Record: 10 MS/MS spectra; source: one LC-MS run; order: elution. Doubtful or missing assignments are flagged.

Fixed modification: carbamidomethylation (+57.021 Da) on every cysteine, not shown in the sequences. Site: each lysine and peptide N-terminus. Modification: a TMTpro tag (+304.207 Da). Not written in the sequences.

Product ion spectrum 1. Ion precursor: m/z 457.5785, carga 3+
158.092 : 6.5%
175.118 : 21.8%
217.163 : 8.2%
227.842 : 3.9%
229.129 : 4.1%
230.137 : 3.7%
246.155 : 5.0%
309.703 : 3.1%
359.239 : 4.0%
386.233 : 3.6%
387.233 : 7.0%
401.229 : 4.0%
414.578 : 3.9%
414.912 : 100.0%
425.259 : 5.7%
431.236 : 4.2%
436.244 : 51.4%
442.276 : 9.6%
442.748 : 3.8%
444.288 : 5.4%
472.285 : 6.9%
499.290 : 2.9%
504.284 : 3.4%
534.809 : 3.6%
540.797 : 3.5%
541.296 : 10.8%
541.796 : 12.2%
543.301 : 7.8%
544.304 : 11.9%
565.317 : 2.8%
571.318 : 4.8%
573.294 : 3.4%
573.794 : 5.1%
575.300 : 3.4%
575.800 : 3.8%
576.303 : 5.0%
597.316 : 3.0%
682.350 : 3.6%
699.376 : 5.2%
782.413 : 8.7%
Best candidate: RM(ox)QEM(ox)IAR
How sure: strong
Not ruled out: nothing close
Marked peaks:
158.092 : 6.5% <y1-NH3>
175.118 : 21.8% <y1>
217.163 : 8.2% <?>
227.842 : 3.9% <?>
229.129 : 4.1% <y2-NH3>
230.137 : 3.7% <?>
246.155 : 5.0% <y2>
309.703 : 3.1% <?>
359.239 : 4.0% <y3>
386.233 : 3.6% <?>
387.233 : 7.0% <?>
401.229 : 4.0% <?>
414.578 : 3.9% <?>
414.912 : 100.0% <?>
425.259 : 5.7% <?>
431.236 : 4.2% <?>
436.244 : 51.4% <parent-CH4SO+++>
442.276 : 9.6% <y4-CH4SO>
442.748 : 3.8% <?>
444.288 : 5.4% <?>
472.285 : 6.9% <?>
499.290 : 2.9% <?>
504.284 : 3.4% <?>
534.809 : 3.6% <?>
540.797 : 3.5% <?>
541.296 : 10.8% <?>
541.796 : 12.2% <?>
543.301 : 7.8% <?>
544.304 : 11.9% <?>
565.317 : 2.8% <?>
571.318 : 4.8% <y5-CH4SO>
573.294 : 3.4% <?>
573.794 : 5.1% <?>
575.300 : 3.4% <?>
575.800 : 3.8% <?>
576.303 : 5.0% <?>
597.316 : 3.0% <?>
682.350 : 3.6% <?>
699.376 : 5.2% <y6-CH4SO>
782.413 : 8.7% <?>

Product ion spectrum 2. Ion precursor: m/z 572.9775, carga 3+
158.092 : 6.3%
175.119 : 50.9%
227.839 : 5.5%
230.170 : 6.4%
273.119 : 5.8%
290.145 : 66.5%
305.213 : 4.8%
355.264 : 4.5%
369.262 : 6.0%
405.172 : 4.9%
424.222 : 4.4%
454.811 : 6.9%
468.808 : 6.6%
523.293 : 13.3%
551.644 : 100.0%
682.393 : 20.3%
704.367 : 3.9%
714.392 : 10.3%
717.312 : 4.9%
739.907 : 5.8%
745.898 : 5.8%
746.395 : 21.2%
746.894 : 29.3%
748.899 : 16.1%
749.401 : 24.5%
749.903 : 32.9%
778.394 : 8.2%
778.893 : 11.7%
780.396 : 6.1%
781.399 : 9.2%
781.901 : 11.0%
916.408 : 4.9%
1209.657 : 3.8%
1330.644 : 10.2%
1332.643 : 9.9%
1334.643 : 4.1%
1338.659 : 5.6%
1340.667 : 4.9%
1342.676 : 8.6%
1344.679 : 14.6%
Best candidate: KAQM(ox)QTDDR
How sure: very strong
Not ruled out: nothing close
Marked peaks:
158.092 : 6.3% <y1-NH3>
175.119 : 50.9% <y1>
227.839 : 5.5% <?>
230.170 : 6.4% <?>
273.119 : 5.8% <y2-NH3>
290.145 : 66.5% <y2>
305.213 : 4.8% <tag ion>
355.264 : 4.5% <?>
369.262 : 6.0% <b1++>
405.172 : 4.9% <y3>
424.222 : 4.4% <?>
454.811 : 6.9% <?>
468.808 : 6.6% <b3++>
523.293 : 13.3% <?>
551.644 : 100.0% <parent-CH4SO+++>
682.393 : 20.3% <?>
704.367 : 3.9% <?>
714.392 : 10.3% <b7++>
717.312 : 4.9% <y6-CH4SO>
739.907 : 5.8% <?>
745.898 : 5.8% <?>
746.395 : 21.2% <?>
746.894 : 29.3% <?>
748.899 : 16.1% <?>
749.401 : 24.5% <?>
749.903 : 32.9% <?>
778.394 : 8.2% <?>
778.893 : 11.7% <?>
780.396 : 6.1% <?>
781.399 : 9.2% <?>
781.901 : 11.0% <?>
916.408 : 4.9% <y8-CH4SO>
1209.657 : 3.8% <?>
1330.644 : 10.2% <?>
1332.643 : 9.9% <?>
1334.643 : 4.1% <?>
1338.659 : 5.6% <?>
1340.667 : 4.9% <?>
1342.676 : 8.6% <?>
1344.679 : 14.6% <?>

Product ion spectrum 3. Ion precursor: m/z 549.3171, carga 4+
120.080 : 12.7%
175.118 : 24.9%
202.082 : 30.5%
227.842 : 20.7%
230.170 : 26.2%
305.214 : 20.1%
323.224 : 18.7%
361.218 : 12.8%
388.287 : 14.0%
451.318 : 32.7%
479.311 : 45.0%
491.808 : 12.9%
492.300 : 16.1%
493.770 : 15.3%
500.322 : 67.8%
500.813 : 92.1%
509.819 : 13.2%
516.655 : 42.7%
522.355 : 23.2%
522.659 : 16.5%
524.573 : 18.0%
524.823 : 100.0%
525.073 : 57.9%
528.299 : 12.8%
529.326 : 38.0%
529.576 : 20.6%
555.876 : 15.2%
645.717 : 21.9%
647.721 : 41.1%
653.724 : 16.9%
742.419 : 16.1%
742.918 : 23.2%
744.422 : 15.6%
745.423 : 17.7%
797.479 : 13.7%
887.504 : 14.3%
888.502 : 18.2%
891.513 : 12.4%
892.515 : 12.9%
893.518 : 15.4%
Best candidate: GGQRVS(ph)DNIKK
How sure: strong
Not ruled out: nothing close
Marked peaks:
120.080 : 12.7% <?>
175.118 : 24.9% <?>
202.082 : 30.5% <?>
227.842 : 20.7% <?>
230.170 : 26.2% <?>
305.214 : 20.1% <tag ion>
323.224 : 18.7% <?>
361.218 : 12.8% <?>
388.287 : 14.0% <?>
451.318 : 32.7% <y1>
479.311 : 45.0% <?>
491.808 : 12.9% <?>
492.300 : 16.1% <?>
493.770 : 15.3% <b7-H3PO4++>
500.322 : 67.8% <?>
500.813 : 92.1% <?>
509.819 : 13.2% <?>
516.655 : 42.7% <?>
522.355 : 23.2% <?>
522.659 : 16.5% <?>
524.573 : 18.0% <?>
524.823 : 100.0% <parent-H3PO4++++>
525.073 : 57.9% <parent-H3PO4++++ isotope>
528.299 : 12.8% <?>
529.326 : 38.0% <?>
529.576 : 20.6% <?>
555.876 : 15.2% <y4++>
645.717 : 21.9% <?>
647.721 : 41.1% <?>
653.724 : 16.9% <?>
742.419 : 16.1% <?>
742.918 : 23.2% <?>
744.422 : 15.6% <?>
745.423 : 17.7% <?>
797.479 : 13.7% <?>
887.504 : 14.3% <?>
888.502 : 18.2% <y9++>
891.513 : 12.4% <?>
892.515 : 12.9% <?>
893.518 : 15.4% <?>

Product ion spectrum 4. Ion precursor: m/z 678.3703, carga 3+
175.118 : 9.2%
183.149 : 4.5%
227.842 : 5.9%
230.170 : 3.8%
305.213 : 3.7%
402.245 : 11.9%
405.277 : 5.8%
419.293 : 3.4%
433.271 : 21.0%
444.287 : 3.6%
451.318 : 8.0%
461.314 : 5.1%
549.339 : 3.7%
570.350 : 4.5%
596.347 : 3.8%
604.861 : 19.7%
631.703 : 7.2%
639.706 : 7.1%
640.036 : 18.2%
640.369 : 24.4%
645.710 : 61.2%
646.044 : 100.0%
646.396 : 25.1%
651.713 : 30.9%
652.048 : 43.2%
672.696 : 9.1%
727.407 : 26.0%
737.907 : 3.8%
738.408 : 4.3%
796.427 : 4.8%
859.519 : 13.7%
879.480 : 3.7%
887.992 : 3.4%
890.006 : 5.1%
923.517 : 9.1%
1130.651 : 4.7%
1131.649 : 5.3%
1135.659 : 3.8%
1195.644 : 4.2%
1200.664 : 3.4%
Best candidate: RPLAPSGRS(ph)PVEGLGR
How sure: strong
Not ruled out: nothing close
Marked peaks:
175.118 : 9.2% <y1>
183.149 : 4.5% <?>
227.842 : 5.9% <?>
230.170 : 3.8% <?>
305.213 : 3.7% <tag ion>
402.245 : 11.9% <y4>
405.277 : 5.8% <?>
419.293 : 3.4% <?>
433.271 : 21.0% <?>
444.287 : 3.6% <?>
451.318 : 8.0% <?>
461.314 : 5.1% <b1>
549.339 : 3.7% <?>
570.350 : 4.5% <b8++>
596.347 : 3.8% <?>
604.861 : 19.7% <b9-H3PO4++>
631.703 : 7.2% <?>
639.706 : 7.1% <?>
640.036 : 18.2% <?>
640.369 : 24.4% <?>
645.710 : 61.2% <parent-H3PO4+++>
646.044 : 100.0% <parent-H3PO4+++ isotope>
646.396 : 25.1% <?>
651.713 : 30.9% <?>
652.048 : 43.2% <?>
672.696 : 9.1% <parent-NH3+++>
727.407 : 26.0% <y7>
737.907 : 3.8% <y15-H3PO4++>
738.408 : 4.3% <y15-H3PO4++ isotope>
796.427 : 4.8% <y8-H3PO4>
859.519 : 13.7% <?>
879.480 : 3.7% <?>
887.992 : 3.4% <?>
890.006 : 5.1% <?>
923.517 : 9.1% <?>
1130.651 : 4.7% <?>
1131.649 : 5.3% <?>
1135.659 : 3.8% <?>
1195.644 : 4.2% <?>
1200.664 : 3.4% <?>

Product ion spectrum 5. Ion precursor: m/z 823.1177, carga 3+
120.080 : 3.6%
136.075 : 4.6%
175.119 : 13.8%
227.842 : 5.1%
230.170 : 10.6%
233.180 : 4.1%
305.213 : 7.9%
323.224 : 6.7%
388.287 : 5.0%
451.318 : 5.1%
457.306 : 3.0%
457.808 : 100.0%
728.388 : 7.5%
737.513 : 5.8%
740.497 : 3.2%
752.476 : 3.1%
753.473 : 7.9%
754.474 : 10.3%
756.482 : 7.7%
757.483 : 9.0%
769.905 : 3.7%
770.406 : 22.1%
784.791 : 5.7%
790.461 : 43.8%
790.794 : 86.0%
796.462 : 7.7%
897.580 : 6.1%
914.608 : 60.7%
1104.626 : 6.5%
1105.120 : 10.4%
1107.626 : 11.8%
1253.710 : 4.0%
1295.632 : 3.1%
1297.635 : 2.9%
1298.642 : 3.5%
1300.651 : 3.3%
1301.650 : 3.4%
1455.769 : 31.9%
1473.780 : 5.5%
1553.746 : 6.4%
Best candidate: KFS(ph)AGGDSDPPLKR
How sure: weak
Not ruled out: KFSAGGDS(ph)DPPLKR (very weak)
Marked peaks (top candidate):
120.080 : 3.6% <immonium F>
136.075 : 4.6% <?>
175.119 : 13.8% <y1>
227.842 : 5.1% <?>
230.170 : 10.6% <?>
233.180 : 4.1% <?>
305.213 : 7.9% <tag ion>
323.224 : 6.7% <?>
388.287 : 5.0% <?>
451.318 : 5.1% <?>
457.306 : 3.0% <?>
457.808 : 100.0% <y5++>
728.388 : 7.5% <b9-H3PO4++>
737.513 : 5.8% <b1>
740.497 : 3.2% <int. PPLK>
752.476 : 3.1% <?>
753.473 : 7.9% <?>
754.474 : 10.3% <?>
756.482 : 7.7% <?>
757.483 : 9.0% <?>
769.905 : 3.7% <?>
770.406 : 22.1% <?>
784.791 : 5.7% <?>
790.461 : 43.8% <parent-H3PO4+++>
790.794 : 86.0% <parent-H3PO4+++ isotope>
796.462 : 7.7% <?>
897.580 : 6.1% <y5-NH3>
914.608 : 60.7% <y5>
1104.626 : 6.5% <?>
1105.120 : 10.4% <?>
1107.626 : 11.8% <?>
1253.710 : 4.0% <b7-H3PO4>
1295.632 : 3.1% <?>
1297.635 : 2.9% <?>
1298.642 : 3.5% <?>
1300.651 : 3.3% <?>
1301.650 : 3.4% <?>
1455.769 : 31.9% <b9-H3PO4>
1473.780 : 5.5% <?>
1553.746 : 6.4% <b9>

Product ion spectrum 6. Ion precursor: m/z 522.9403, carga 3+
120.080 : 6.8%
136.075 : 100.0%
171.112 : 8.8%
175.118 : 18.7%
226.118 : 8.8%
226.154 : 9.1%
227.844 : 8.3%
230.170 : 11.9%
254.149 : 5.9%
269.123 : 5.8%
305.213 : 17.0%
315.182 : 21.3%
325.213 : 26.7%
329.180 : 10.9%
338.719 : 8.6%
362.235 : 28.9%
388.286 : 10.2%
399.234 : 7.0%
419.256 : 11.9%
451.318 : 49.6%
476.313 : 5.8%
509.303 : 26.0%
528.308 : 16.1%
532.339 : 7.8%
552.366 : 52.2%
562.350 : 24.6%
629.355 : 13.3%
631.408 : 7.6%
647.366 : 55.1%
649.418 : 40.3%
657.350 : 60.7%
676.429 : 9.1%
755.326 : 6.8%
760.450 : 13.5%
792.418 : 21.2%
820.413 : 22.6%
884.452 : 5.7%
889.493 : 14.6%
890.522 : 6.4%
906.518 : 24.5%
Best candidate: GPS(ph)EYPTK
How sure: very strong
Not ruled out: nothing close
Marked peaks:
120.080 : 6.8% <?>
136.075 : 100.0% <immonium Y>
171.112 : 8.8% <?>
175.118 : 18.7% <?>
226.118 : 8.8% <?>
226.154 : 9.1% <?>
227.844 : 8.3% <?>
230.170 : 11.9% <?>
254.149 : 5.9% <?>
269.123 : 5.8% <?>
305.213 : 17.0% <tag ion>
315.182 : 21.3% <?>
325.213 : 26.7% <y3++>
329.180 : 10.9% <?>
338.719 : 8.6% <?>
362.235 : 28.9% <b1>
388.286 : 10.2% <?>
399.234 : 7.0% <?>
419.256 : 11.9% <?>
451.318 : 49.6% <y1>
476.313 : 5.8% <?>
509.303 : 26.0% <?>
528.308 : 16.1% <b3-H3PO4>
532.339 : 7.8% <?>
552.366 : 52.2% <y2>
562.350 : 24.6% <?>
629.355 : 13.3% <?>
631.408 : 7.6% <y3-H2O>
647.366 : 55.1% <?>
649.418 : 40.3% <y3>
657.350 : 60.7% <b4-H3PO4>
676.429 : 9.1% <?>
755.326 : 6.8% <b4>
760.450 : 13.5% <?>
792.418 : 21.2% <?>
820.413 : 22.6% <b5-H3PO4>
884.452 : 5.7% <?>
889.493 : 14.6% <?>
890.522 : 6.4% <?>
906.518 : 24.5% <?>

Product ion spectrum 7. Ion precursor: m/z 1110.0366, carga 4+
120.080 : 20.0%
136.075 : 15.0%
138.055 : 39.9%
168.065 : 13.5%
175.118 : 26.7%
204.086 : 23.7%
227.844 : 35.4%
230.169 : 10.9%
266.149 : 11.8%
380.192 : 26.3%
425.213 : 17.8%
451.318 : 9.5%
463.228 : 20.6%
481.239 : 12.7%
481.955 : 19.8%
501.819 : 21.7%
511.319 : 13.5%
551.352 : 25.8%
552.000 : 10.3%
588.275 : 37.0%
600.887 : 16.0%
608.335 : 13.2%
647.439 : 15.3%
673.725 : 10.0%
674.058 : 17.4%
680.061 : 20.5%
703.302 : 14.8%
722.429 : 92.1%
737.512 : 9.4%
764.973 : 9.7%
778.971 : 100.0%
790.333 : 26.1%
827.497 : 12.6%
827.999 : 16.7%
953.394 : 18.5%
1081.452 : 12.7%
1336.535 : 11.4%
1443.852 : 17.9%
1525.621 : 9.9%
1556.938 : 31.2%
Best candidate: KHQVVQDLPPANTFVGTGDTTSTGS(ph)EQYSDYSYR
How sure: weak
Not ruled out: KHQVVQDLPPANTFVGTGDTTS(ph)TGSEQYSDYSYR (very weak); KHQVVQDLPPANT(ph)FVGTGDTTSTGSEQYSDYSYR (very weak); KHQVVQDLPPANTFVGT(ph)GDTTSTGSEQYSDYSYR (very weak)
Marked peaks (top candidate):
120.080 : 20.0% <immonium F>
136.075 : 15.0% <immonium Y>
138.055 : 39.9% <?>
168.065 : 13.5% <?>
175.118 : 26.7% <y1>
204.086 : 23.7% <?>
227.844 : 35.4% <?>
230.169 : 10.9% <?>
266.149 : 11.8% <int. PPA>
380.192 : 26.3% <int. PPAN>
425.213 : 17.8% <y3>
451.318 : 9.5% <?>
463.228 : 20.6% <?>
481.239 : 12.7% <int. PPANT>
481.955 : 19.8% <b7+++>
501.819 : 21.7% <b3++>
511.319 : 13.5% <?>
551.352 : 25.8% <b4++>
552.000 : 10.3% <b9+++>
588.275 : 37.0% <y4>
600.887 : 16.0% <b5++>
608.335 : 13.2% <?>
647.439 : 15.3% <?>
673.725 : 10.0% <?>
674.058 : 17.4% <?>
680.061 : 20.5% <?>
703.302 : 14.8% <y5>
722.429 : 92.1% <b7++>
737.512 : 9.4% <b1>
764.973 : 9.7% <?>
778.971 : 100.0% <b8++>
790.333 : 26.1% <y6>
827.497 : 12.6% <b9++>
827.999 : 16.7% <b9++ isotope>
953.394 : 18.5% <y7>
1081.452 : 12.7% <y8>
1336.535 : 11.4% <y11-H3PO4>
1443.852 : 17.9% <b7>
1525.621 : 9.9% <?>
1556.938 : 31.2% <b8>

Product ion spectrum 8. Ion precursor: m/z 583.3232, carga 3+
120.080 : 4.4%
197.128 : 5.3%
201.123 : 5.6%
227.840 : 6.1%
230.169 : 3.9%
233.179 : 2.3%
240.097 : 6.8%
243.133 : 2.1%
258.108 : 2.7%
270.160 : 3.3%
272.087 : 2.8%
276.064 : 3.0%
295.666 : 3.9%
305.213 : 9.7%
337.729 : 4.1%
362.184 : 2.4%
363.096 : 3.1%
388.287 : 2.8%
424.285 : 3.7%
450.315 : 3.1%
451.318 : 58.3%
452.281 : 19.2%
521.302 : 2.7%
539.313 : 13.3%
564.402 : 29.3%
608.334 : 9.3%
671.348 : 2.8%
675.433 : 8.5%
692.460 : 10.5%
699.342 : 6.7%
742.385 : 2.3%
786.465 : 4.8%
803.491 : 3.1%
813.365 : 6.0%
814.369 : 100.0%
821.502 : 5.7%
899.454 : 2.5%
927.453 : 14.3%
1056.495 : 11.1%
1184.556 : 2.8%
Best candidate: FSCDIEQLK
How sure: very strong
Not ruled out: nothing close
Marked peaks:
120.080 : 4.4% <immonium F>
197.128 : 5.3% <?>
201.123 : 5.6% <?>
227.840 : 6.1% <?>
230.169 : 3.9% <?>
233.179 : 2.3% <?>
240.097 : 6.8% <int. EQ-H2O>
243.133 : 2.1% <int. IE>
258.108 : 2.7% <int. EQ>
270.160 : 3.3% <?>
272.087 : 2.8% <?>
276.064 : 3.0% <int. CD>
295.666 : 3.9% <?>
305.213 : 9.7% <tag ion>
337.729 : 4.1% <?>
362.184 : 2.4% <?>
363.096 : 3.1% <int. SCD>
388.287 : 2.8% <?>
424.285 : 3.7% <a1>
450.315 : 3.1% <?>
451.318 : 58.3% <y1>
452.281 : 19.2% <b1>
521.302 : 2.7% <b2-H2O>
539.313 : 13.3% <b2>
564.402 : 29.3% <y2>
608.334 : 9.3% <?>
671.348 : 2.8% <a3>
675.433 : 8.5% <y3-NH3>
692.460 : 10.5% <y3>
699.342 : 6.7% <b3>
742.385 : 2.3% <?>
786.465 : 4.8% <?>
803.491 : 3.1% <y4-H2O>
813.365 : 6.0% <?>
814.369 : 100.0% <b4>
821.502 : 5.7% <y4>
899.454 : 2.5% <a5>
927.453 : 14.3% <b5>
1056.495 : 11.1% <b6>
1184.556 : 2.8% <b7>

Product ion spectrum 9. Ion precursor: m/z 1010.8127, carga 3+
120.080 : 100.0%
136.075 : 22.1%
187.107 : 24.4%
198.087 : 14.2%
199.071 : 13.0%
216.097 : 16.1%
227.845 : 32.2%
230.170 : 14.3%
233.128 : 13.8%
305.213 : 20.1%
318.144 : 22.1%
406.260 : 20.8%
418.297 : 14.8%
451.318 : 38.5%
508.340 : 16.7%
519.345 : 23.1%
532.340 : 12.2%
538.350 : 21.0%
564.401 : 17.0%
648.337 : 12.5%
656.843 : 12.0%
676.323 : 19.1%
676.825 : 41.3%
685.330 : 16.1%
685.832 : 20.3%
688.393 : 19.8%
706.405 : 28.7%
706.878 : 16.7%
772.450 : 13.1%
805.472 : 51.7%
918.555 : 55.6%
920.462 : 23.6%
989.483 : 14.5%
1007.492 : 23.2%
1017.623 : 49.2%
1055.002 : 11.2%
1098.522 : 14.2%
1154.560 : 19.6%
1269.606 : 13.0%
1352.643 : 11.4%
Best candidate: LNSSVLVPYGAESSEDS(ph)DEESK
How sure: very weak
Not ruled out: LNSSVLVPYGAES(ph)SEDSDEESK (very weak); LNSSVLVPYGAESS(ph)EDSDEESK (very weak); LNSSVLVPY(ph)GAESSEDSDEESK (very weak)
Marked peaks (top candidate):
120.080 : 100.0% <?>
136.075 : 22.1% <immonium Y>
187.107 : 24.4% <?>
198.087 : 14.2% <?>
199.071 : 13.0% <?>
216.097 : 16.1% <?>
227.845 : 32.2% <?>
230.170 : 14.3% <?>
233.128 : 13.8% <?>
305.213 : 20.1% <tag ion>
318.144 : 22.1% <int. PYG>
406.260 : 20.8% <?>
418.297 : 14.8% <b1>
451.318 : 38.5% <y1>
508.340 : 16.7% <?>
519.345 : 23.1% <?>
532.340 : 12.2% <b2>
538.350 : 21.0% <y2>
564.401 : 17.0% <?>
648.337 : 12.5% <?>
656.843 : 12.0% <?>
676.323 : 19.1% <?>
676.825 : 41.3% <?>
685.330 : 16.1% <?>
685.832 : 20.3% <?>
688.393 : 19.8% <b4-H2O>
706.405 : 28.7% <b4>
706.878 : 16.7% <?>
772.450 : 13.1% <?>
805.472 : 51.7% <b5>
918.555 : 55.6% <b6>
920.462 : 23.6% <?>
989.483 : 14.5% <?>
1007.492 : 23.2% <?>
1017.623 : 49.2% <b7>
1055.002 : 11.2% <?>
1098.522 : 14.2% <?>
1154.560 : 19.6% <?>
1269.606 : 13.0% <?>
1352.643 : 11.4% <?>

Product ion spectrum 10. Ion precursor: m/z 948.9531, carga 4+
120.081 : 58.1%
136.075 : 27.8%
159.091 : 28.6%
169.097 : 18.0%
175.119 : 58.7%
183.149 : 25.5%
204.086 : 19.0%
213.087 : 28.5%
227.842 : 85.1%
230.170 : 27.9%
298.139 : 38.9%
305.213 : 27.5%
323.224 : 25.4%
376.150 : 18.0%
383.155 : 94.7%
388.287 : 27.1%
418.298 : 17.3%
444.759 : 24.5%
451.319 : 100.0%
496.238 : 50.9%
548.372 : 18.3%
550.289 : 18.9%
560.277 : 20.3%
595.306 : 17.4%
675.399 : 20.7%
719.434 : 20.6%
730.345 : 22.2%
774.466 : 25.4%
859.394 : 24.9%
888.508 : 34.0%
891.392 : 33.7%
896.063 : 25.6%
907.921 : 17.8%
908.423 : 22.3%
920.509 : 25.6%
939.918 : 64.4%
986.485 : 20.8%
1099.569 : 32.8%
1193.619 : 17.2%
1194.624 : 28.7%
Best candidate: SIS(ph)TVNLSENSSVVIPPPDYLECLSM(ox)GAAADR
How sure: weak
Not ruled out: S(ph)ISTVNLSENSSVVIPPPDYLECLSM(ox)GAAADR (very weak); SIST(ph)VNLSENSSVVIPPPDYLECLSM(ox)GAAADR (very weak)
Marked peaks (top candidate):
120.081 : 58.1% <?>
136.075 : 27.8% <immonium Y>
159.091 : 28.6% <?>
169.097 : 18.0% <?>
175.119 : 58.7% <y1>
183.149 : 25.5% <?>
204.086 : 19.0% <?>
213.087 : 28.5% <?>
227.842 : 85.1% <?>
230.170 : 27.9% <?>
298.139 : 38.9% <?>
305.213 : 27.5% <tag ion>
323.224 : 25.4% <?>
376.150 : 18.0% <int. PDY>
383.155 : 94.7% <?>
388.287 : 27.1% <?>
418.298 : 17.3% <?>
444.759 : 24.5% <?>
451.319 : 100.0% <?>
496.238 : 50.9% <?>
548.372 : 18.3% <?>
550.289 : 18.9% <?>
560.277 : 20.3% <y6>
595.306 : 17.4% <?>
675.399 : 20.7% <b4-H3PO4>
719.434 : 20.6% <?>
730.345 : 22.2% <y8-CH4SO>
774.466 : 25.4% <b5-H3PO4>
859.394 : 24.9% <y16-CH4SO++>
888.508 : 34.0% <b6-H3PO4>
891.392 : 33.7% <y16++>
896.063 : 25.6% <?>
907.921 : 17.8% <y17-CH4SO++>
908.423 : 22.3% <y17-CH4SO++ isotope>
920.509 : 25.6% <?>
939.918 : 64.4% <y17++>
986.485 : 20.8% <b6>
1099.569 : 32.8% <b7>
1193.619 : 17.2% <?>
1194.624 : 28.7% <?>

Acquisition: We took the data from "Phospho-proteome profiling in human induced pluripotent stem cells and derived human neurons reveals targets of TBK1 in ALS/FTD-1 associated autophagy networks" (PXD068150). Sample from Homo sapiens. The study identifies TBK1 phosphorylation targets linked to ALS/FTD by comparing isogenic induced pluripotent stem cell lines with different TBK1 genotypes, both as proliferating stem cells and as induced excitatory neurons. Samples were multiplexed with TMTpro 18-plex labels and analysed by phosphoproteomics normalised to protein abundance. Sample details: method: TMTpro 18-plex, Orbitrap HCD MS2. The peptides result from digestion with trypsin. Note that fragmentation was by HCD.